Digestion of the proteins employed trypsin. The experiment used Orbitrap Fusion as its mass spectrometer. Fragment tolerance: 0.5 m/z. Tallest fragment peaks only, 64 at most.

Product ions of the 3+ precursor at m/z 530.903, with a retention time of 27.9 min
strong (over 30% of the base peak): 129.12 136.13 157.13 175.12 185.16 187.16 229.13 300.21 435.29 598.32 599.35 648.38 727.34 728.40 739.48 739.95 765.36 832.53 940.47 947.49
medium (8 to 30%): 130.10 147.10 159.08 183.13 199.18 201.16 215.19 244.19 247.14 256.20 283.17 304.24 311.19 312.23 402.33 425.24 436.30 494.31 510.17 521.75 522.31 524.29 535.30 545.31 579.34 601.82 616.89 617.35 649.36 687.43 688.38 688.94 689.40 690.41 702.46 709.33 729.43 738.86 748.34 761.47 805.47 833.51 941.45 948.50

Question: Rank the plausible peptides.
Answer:
  YFNPEGGVEYMER - confident, 99%

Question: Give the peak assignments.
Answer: 598.32 is y4+; 727.34 is y5+; 136.13 is imm(Y); 157.13 is y1-H2O+; 435.29 is y3+; 175.12 is y1+; 728.40 is y5+ 13C; 765.36 is b7+; 940.47 is y8+; 599.35 is y4+ 13C; 304.24 is y2+; 522.31 is b4+; 535.30 is y9++; 283.17 is a2+; 425.24 is b3+; 941.45 is y8+ 13C; 494.31 is a4+; 311.19 is b2+; 436.30 is y3+ 13C

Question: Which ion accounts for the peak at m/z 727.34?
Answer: The peak at m/z 727.34 belongs to y5+, i.e. the last 5 residues (EYMER), charge 1+.

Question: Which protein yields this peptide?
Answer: Glutamate dehydrogenase (Nmar_1312, A9A2G9), residues 75 to 87.

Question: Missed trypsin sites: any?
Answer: No missed cleavages.

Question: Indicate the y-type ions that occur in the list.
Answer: y1, y2, y3, y4, y5, y8 and y9.